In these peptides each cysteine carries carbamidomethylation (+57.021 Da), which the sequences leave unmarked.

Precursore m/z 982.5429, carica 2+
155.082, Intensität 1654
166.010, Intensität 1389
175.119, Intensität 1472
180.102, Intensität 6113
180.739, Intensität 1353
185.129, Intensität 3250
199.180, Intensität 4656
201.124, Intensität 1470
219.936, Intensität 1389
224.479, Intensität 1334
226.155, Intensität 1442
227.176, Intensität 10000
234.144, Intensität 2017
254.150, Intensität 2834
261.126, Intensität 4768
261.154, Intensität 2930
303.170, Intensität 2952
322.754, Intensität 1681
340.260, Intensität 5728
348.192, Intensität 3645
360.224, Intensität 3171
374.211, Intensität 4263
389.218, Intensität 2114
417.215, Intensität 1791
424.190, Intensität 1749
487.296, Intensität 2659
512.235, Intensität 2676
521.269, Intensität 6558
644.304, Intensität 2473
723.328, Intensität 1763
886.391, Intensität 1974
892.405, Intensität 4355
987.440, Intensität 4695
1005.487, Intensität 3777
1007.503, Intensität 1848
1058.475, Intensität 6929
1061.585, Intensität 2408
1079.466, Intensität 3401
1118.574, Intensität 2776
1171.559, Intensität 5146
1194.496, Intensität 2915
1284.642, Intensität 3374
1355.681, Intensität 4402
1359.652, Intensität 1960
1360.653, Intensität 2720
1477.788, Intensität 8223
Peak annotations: 199.180 = a2+; 227.176 = b2+; 254.150 = int PGV; 261.154 = y2+; 340.260 = b3+; 360.224 = y3+; 374.211 = int LLM[Oxidation]; 417.215 = int PGVY; 487.296 = b4+; 1061.585 = y10+; 1477.788 = y14+
Best hit: LLLM[Oxidation]PGVYSTTGEIIVNK (confidence 0.90)
Chemical formula: C89H150N20O27S
Calculated mass: 1963.0700 Da
Precursor error: +0.6 ppm
Explained intensity: 32%
Bond coverage: 6 of 17
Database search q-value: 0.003
Protein match: Fibronectin, type III domain protein (Fjoh_0183, A5FNJ9)
Taxon: Flavobacterium johnsoniae
Likely also present: TGSYSLAILATYSDGSTTR, charge 2, m/z 982.48; its peaks: 175.119 = y1+; 521.269 = y5+; 723.328 = y7+; 886.391 = y8+; 987.440 = y9+; 1058.475 = y10+; 1171.559 = y11+; 1284.642 = y12+; 1355.681 = y13+

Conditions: The sample derives from Flavobacterium johnsoniae UW101. Experimental condition: strain: UW101; extract: SDS-PAGE gel bands, trypsin digest. Digest: trypsin. Analysis was carried out on Orbitrap Fusion Lumos.